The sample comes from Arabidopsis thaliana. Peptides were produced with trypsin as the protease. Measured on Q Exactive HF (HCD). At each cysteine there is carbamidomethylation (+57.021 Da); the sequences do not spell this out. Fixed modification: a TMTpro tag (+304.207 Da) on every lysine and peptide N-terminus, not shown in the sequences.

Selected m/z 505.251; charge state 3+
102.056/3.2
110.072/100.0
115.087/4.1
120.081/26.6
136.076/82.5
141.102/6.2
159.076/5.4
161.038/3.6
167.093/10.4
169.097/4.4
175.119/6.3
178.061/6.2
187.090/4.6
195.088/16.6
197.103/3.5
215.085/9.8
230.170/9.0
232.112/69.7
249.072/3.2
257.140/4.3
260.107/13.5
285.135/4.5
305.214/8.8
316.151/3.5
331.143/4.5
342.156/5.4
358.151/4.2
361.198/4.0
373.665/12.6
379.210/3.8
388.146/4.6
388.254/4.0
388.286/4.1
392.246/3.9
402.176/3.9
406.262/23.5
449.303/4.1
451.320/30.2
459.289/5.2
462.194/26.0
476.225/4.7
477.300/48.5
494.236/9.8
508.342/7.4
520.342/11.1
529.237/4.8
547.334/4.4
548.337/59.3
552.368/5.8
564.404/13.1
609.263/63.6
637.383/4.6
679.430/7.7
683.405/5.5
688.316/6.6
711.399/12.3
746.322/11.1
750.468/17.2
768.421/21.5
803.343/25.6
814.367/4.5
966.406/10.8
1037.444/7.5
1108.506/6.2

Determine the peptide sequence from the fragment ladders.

Precursor m/z 505.251 at 3+ works out to 1512.731 Da neutral mass.

Stepping through the y ions from the C-terminus, beginning from water plus a proton (19.018):
y2 249.072: +230.054 = tentatively D + D
y4 462.194: +213.122 = a gap, perhaps G + R, or N + V
y5 609.263: +147.069 = F
y6 746.322: +137.059 = H
y7 803.343: +57.021 = G
y8 966.406: +163.063 = Y
y9 1037.444: +71.038 = A
The gap from the last y ion to the whole peptide (MH+) is 476.29, which corresponds to a gap, perhaps A + T, after taking off the terminal +304.21

b series | from N-terminus | start H+ (1.007):
b1 406.262: +405.255 = T with the terminal +304.21
b2 477.300: +71.038 = A
b3 548.337: +71.037 = A
b4 711.399: +163.062 = Y
b5 768.421: +57.022 = G

Sequence with mass gaps: TAAYGHF{213.122}{230.054}.

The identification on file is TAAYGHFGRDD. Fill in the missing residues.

Gap 213.122 -> GR (213.123)
Gap 230.054 -> DD (230.054)
The peptide's calculated mass is 1512.728 Da.

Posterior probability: 0.99
Fragment assignments: 110.072: imm. H | 120.081: imm. F | 136.076: imm. Y | 167.093: internal GH-CO | 195.088: internal GH | 249.072: y(2)+ | 257.140: internal HF-CO | 285.135: internal HF | 305.214: cleaved tag | 342.156: internal GHF | 358.151: internal YGH | 361.198: internal FGR | 373.665: y(6)++ | 388.146: y(3)-NH3+ | 402.176: y(7)++ | 406.262: b(1)+ | 449.303: a(2)+ | 459.289: b(2)-H2O+ | 462.194: y(4)+ | 476.225: internal FGRD | 477.300: b(2)+ | 520.342: a(3)+ | 548.337: b(3)+ | 609.263: y(5)+ | 683.405: a(4)+ | 711.399: b(4)+ | 746.322: y(6)+ | 768.421: b(5)+ | 803.343: y(7)+ | 966.406: y(8)+ | 1037.444: y(9)+